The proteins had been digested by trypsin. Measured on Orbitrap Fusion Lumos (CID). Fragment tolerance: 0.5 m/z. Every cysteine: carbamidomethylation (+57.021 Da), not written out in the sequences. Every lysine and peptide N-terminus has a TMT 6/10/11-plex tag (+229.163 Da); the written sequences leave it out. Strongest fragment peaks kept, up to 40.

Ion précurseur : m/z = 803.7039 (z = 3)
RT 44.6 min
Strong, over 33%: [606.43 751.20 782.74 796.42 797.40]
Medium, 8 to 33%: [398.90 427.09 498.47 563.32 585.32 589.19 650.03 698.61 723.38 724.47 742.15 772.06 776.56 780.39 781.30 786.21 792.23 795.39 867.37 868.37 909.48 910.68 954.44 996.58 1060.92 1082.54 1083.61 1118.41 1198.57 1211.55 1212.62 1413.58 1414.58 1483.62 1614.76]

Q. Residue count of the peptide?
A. Number of residues: 20.

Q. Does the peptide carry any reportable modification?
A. No, there is none to report.

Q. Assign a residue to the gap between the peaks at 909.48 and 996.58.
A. The spacing comes out at 87.10. That corresponds to serine (S), residue mass 87.03.

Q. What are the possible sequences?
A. FSVCGSSQESDSLPNSAHDR, 0.99

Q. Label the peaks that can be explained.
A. 398.90 -> y7 2+; 427.09 -> y3; 563.32 -> b3; 585.32 -> y5; 606.43 -> b9 2+; 650.03 -> b10 2+; 723.38 -> b4; 724.47 -> b4 13C; 751.20 -> b12 2+; 772.06 -> y14 2+; 780.39 -> b5; 781.30 -> b5 13C; 796.42 -> y7; 797.40 -> y7 13C; 867.37 -> b6; 868.37 -> b6 13C; 909.48 -> y8; 954.44 -> b7; 996.58 -> y9; 1060.92 -> b18 2+; 1082.54 -> b8; 1083.61 -> b8 13C; 1118.41 -> b19 2+; 1198.57 -> y11; 1211.55 -> b9; 1212.62 -> b9 13C; 1413.58 -> b11; 1483.62 -> b12-NH3